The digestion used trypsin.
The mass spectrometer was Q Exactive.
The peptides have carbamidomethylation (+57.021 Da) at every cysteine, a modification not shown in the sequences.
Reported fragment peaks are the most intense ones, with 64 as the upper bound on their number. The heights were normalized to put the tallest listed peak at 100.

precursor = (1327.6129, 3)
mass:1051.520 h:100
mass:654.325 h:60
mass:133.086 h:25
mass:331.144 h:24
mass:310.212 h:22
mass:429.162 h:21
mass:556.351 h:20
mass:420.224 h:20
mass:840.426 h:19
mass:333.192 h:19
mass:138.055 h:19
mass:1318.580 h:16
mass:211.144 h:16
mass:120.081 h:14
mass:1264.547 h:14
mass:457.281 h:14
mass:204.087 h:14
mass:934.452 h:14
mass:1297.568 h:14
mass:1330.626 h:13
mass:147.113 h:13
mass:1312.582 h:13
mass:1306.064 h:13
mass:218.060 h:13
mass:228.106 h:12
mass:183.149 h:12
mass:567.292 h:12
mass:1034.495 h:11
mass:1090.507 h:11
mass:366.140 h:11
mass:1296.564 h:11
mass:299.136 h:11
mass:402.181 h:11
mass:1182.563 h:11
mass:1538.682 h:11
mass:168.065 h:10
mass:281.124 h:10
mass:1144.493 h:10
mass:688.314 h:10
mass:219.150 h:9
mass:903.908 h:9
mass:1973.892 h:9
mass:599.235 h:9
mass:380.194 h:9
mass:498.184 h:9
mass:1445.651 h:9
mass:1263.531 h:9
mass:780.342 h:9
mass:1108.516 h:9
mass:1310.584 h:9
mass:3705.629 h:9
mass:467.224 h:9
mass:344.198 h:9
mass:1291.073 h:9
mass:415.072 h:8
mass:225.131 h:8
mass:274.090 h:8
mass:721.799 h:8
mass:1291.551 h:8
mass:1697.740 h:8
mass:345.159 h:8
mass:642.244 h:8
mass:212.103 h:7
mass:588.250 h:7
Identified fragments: y1 +K at 147.113, y2 +W at 333.192, y3 +S at 420.224, y4 +F at 567.292, y5 +S at 654.325, y7 +SV at 840.426, y9 +PN at 1051.520, y10 +M at 1182.563, y17 at 1973.892, b3 +VFP at 344.198, b4 +L at 457.281, b5 +V at 556.351, b8 +SCM at 934.452, b10 +SS at 1108.516, y9-NH3 at 1034.495, b10-H2O at 1090.507, a2 at 219.150, internal-PL-CO at 183.149, internal-PL at 211.144, internal-PN at 212.103, internal-GC at 218.060, internal-PNS-H2O at 281.124, internal-PNS at 299.136, internal-PLV at 310.212, internal-LGC at 331.144, internal-CLA at 345.159, internal-ALGC at 402.181, internal-PSDE at 429.162, internal-PLVSCM at 688.314, Imm-F at 120.081
Assignment: VFPLVSCMSSPSDESTVALGCLAQDFMPNSVSFSWK
Match confidence: 90%
Mods: only the fixed ones
Theoretical neutral mass: 3979.8141 Da
Bonds covered: 14 of 35
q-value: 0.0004
Neutral mass: 3979.817 Da
Order taken from the database: V1-P3, S6-M8, P11-L19, G20-F26, P28-N29, S30-V31